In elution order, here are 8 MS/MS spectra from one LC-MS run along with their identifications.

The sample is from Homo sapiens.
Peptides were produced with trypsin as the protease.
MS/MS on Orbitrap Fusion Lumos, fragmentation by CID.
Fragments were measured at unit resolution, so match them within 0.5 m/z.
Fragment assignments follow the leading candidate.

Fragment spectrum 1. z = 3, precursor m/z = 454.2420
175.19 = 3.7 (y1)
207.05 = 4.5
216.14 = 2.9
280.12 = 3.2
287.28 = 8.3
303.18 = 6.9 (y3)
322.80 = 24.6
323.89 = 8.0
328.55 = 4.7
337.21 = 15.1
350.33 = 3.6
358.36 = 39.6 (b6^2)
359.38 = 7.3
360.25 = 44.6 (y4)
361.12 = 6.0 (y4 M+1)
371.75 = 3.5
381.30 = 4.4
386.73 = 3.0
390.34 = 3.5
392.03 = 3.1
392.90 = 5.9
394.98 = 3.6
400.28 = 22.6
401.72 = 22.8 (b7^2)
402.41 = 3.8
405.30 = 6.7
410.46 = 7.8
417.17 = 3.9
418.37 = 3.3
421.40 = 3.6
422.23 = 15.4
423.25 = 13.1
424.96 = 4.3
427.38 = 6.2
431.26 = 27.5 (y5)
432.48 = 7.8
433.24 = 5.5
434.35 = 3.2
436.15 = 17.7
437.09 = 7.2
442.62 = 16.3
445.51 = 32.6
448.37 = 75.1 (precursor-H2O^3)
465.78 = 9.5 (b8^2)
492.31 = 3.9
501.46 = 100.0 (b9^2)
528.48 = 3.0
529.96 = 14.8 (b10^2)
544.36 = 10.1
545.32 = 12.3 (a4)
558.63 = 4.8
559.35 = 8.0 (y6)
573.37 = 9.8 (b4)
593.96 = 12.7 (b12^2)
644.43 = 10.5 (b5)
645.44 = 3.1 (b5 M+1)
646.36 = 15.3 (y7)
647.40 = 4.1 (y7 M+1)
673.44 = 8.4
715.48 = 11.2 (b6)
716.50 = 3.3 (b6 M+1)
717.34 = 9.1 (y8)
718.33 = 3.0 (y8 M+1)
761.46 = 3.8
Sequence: (tmt)-SGQAAASQAGGAR (99%)
Theoretical neutral mass: 1359.7058 Da
Cleavages seen: 8 of 12
Protein: Chondroitin sulfate synthase 1 (CHSY1, Q86X52)

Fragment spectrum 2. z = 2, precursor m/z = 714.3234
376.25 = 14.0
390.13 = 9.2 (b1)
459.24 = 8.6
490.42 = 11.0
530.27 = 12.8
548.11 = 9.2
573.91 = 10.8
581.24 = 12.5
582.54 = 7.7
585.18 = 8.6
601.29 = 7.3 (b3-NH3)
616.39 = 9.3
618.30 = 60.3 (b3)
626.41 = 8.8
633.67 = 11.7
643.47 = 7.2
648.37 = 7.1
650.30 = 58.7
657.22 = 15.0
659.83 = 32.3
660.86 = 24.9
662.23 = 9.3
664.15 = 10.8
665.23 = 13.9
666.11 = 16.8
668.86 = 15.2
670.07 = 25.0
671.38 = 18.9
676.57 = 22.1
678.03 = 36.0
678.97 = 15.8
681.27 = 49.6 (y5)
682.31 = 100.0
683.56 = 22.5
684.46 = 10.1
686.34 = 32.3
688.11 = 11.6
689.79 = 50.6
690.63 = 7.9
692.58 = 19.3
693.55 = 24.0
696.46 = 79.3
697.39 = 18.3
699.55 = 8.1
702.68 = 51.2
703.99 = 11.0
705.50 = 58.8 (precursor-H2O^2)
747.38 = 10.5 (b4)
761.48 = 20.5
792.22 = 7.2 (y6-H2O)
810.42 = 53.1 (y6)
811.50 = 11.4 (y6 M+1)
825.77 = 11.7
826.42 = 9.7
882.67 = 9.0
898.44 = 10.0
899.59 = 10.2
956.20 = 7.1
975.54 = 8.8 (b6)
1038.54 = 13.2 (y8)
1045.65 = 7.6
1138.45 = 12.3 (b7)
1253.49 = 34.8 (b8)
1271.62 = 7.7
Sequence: (tmt)-C(cam)LDENNYDR (99%)
Theoretical neutral mass: 1426.6350 Da
Cleavages seen: 6 of 8
Protein: Coiled-coil-helix-coiled-coil-helix domain-containing protein 7 (CHCHD7, Q9BUK0)

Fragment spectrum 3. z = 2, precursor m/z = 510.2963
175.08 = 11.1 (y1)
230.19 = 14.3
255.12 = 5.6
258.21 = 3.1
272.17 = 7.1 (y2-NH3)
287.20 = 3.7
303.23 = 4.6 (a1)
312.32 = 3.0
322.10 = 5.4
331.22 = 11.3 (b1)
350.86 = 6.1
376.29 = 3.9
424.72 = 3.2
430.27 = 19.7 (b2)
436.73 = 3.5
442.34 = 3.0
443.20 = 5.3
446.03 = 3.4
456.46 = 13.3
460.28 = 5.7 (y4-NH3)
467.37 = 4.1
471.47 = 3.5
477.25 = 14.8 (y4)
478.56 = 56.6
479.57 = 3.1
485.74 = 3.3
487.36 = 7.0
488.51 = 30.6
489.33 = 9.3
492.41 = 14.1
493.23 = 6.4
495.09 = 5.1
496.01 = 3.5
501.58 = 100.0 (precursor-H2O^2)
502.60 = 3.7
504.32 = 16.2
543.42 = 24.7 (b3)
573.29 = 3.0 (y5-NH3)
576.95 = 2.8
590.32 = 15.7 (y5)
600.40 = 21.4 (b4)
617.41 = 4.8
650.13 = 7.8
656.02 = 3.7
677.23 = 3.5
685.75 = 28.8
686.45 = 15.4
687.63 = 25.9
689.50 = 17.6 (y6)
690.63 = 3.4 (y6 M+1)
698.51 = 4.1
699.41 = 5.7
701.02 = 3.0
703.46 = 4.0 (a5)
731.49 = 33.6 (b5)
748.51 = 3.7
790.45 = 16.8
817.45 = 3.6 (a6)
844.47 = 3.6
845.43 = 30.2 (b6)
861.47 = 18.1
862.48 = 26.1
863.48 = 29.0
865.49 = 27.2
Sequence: (tmt)-TVIGMNR (99%)
Theoretical neutral mass: 1018.5796 Da
Cleavages seen: 6 of 6
Protein: Dedicator of cytokinesis protein 5 (DOCK5, Q9H7D0)

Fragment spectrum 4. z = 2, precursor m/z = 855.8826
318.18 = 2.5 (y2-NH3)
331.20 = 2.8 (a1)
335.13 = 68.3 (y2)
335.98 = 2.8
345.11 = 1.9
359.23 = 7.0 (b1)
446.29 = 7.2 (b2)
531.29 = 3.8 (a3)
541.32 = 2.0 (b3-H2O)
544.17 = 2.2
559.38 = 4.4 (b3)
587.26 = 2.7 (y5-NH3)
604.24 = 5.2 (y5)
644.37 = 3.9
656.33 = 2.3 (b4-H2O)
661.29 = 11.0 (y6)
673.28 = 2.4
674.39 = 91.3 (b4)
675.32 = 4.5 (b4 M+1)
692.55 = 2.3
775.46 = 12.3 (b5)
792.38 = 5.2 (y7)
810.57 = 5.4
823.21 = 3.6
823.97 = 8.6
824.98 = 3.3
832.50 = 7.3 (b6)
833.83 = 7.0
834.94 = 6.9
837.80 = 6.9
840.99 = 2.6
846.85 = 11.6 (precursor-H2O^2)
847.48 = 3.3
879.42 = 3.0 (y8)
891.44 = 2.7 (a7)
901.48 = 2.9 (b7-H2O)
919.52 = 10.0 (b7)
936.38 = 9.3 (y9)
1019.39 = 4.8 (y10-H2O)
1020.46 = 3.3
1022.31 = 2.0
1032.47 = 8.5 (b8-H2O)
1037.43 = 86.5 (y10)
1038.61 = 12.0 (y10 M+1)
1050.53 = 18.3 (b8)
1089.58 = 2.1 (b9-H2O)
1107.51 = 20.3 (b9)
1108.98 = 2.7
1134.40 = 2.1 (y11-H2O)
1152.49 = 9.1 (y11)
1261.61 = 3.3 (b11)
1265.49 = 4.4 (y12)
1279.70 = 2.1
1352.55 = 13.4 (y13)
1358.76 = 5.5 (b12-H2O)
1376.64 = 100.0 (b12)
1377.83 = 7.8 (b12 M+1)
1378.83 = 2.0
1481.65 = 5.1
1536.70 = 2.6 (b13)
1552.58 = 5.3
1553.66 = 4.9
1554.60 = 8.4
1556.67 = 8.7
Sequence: (tmt)-ESLDTGSMGPGDC(cam)R (99%)
Theoretical neutral mass: 1709.7552 Da
Cleavages seen: 12 of 13
Protein: Protein KHNYN (KHNYN, O15037)

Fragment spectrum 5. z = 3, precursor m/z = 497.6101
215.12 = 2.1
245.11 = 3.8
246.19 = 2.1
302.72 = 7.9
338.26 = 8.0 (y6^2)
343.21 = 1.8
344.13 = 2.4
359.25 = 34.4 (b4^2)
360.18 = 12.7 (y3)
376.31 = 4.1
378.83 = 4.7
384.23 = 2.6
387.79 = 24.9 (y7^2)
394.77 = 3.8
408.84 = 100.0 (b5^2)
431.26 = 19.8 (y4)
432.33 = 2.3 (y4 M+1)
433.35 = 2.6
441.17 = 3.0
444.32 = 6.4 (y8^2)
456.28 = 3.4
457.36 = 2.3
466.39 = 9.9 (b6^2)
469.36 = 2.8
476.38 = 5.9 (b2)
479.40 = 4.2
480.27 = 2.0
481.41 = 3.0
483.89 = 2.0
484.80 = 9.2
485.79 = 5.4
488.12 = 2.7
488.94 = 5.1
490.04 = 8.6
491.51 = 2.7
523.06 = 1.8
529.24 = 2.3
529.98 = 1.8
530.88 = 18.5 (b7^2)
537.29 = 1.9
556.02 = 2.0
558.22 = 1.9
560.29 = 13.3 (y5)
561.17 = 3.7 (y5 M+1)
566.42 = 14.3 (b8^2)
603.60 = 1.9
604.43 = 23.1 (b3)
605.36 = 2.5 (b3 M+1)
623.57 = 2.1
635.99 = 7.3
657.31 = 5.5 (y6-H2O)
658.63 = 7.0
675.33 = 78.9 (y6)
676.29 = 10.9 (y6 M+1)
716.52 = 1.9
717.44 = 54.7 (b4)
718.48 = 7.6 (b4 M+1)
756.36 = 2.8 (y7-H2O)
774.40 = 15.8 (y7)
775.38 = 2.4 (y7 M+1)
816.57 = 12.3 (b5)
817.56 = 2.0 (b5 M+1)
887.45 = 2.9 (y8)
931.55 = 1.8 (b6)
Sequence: (tmt)-FVQIVDEANAR (99%)
Theoretical neutral mass: 1489.8092 Da
Cleavages seen: 7 of 10
Protein: Dual specificity protein phosphatase 23 (DUSP23, Q9BVJ7)

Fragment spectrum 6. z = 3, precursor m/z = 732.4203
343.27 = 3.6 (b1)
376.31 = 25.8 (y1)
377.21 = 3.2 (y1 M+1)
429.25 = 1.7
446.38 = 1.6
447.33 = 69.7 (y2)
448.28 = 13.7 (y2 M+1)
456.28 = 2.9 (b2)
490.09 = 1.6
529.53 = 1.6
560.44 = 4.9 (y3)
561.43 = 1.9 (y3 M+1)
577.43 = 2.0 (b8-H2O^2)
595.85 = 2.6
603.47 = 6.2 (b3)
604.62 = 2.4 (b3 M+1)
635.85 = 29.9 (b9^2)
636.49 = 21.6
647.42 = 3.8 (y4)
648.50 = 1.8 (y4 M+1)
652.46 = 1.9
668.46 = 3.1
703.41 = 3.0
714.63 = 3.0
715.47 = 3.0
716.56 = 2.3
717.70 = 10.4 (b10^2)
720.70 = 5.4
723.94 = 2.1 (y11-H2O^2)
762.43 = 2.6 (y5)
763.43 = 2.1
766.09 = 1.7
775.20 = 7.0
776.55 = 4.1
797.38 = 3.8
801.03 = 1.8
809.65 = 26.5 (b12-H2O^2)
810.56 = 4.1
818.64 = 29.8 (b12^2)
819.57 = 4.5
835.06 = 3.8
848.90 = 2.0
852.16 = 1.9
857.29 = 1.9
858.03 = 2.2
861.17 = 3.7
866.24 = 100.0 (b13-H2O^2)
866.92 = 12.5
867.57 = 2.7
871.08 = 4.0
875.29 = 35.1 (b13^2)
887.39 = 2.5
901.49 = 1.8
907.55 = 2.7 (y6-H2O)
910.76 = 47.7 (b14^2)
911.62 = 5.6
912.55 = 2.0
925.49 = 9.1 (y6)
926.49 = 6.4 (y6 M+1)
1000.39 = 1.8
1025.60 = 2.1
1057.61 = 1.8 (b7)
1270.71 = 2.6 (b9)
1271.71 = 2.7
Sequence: (tmt)-ILFQPQTNVYDSLAK(tmt) (99%)
Theoretical neutral mass: 2194.2403 Da
Cleavages seen: 10 of 14
Protein: Protein transport protein Sec24D (SEC24D, O94855)

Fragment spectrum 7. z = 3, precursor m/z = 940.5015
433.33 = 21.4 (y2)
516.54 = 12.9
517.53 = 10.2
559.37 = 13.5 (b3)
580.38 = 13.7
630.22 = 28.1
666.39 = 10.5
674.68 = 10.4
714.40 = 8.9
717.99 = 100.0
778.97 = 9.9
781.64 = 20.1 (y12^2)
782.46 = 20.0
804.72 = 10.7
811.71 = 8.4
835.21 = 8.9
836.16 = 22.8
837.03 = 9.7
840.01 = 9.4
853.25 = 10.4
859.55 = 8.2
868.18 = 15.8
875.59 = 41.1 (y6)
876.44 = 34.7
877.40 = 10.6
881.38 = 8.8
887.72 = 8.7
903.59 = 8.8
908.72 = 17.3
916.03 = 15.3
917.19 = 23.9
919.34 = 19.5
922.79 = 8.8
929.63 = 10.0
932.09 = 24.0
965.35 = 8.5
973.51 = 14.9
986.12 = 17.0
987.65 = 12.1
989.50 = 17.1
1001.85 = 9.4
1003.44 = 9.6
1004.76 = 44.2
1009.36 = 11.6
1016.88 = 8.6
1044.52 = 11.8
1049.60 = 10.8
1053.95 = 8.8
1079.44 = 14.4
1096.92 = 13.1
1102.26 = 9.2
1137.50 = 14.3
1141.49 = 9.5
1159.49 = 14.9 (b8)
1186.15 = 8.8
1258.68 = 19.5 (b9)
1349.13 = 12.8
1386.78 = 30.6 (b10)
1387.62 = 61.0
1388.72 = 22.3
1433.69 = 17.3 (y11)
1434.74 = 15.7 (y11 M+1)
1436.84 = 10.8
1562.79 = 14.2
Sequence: (tmt)-LSEITEEQVQPDAFQPITMGK(tmt) (90%)
Theoretical neutral mass: 2818.4828 Da
Cleavages seen: 6 of 20
Protein: Guanine nucleotide exchange factor subunit RIC1 (RIC1, Q4ADV7)

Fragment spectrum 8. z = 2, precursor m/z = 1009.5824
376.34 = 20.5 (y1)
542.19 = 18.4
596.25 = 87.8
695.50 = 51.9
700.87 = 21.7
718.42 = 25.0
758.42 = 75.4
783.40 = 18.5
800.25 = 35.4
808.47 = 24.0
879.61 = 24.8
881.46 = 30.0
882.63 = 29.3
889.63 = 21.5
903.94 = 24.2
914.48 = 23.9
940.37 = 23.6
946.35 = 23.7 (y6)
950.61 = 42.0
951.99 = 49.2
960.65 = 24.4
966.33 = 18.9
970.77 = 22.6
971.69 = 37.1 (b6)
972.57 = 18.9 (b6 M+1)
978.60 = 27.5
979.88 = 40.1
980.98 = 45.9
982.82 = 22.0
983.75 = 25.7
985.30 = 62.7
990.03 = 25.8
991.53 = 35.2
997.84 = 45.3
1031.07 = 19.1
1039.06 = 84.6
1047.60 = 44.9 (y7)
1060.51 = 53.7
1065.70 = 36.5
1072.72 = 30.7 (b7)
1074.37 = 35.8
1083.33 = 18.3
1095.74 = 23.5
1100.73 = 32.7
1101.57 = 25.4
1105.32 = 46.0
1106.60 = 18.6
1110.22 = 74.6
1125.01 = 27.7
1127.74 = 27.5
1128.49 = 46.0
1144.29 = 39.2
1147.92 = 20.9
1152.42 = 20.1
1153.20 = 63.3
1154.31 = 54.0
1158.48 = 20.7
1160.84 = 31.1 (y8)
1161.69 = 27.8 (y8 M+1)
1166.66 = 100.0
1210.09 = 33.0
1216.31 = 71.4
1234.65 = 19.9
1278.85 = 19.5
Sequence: (tmt)-LLESWLTLVQDDK(tmt) (90%)
Theoretical neutral mass: 2017.1501 Da
Cleavages seen: 4 of 12
Protein: Exportin-4 (XPO4, Q9C0E2)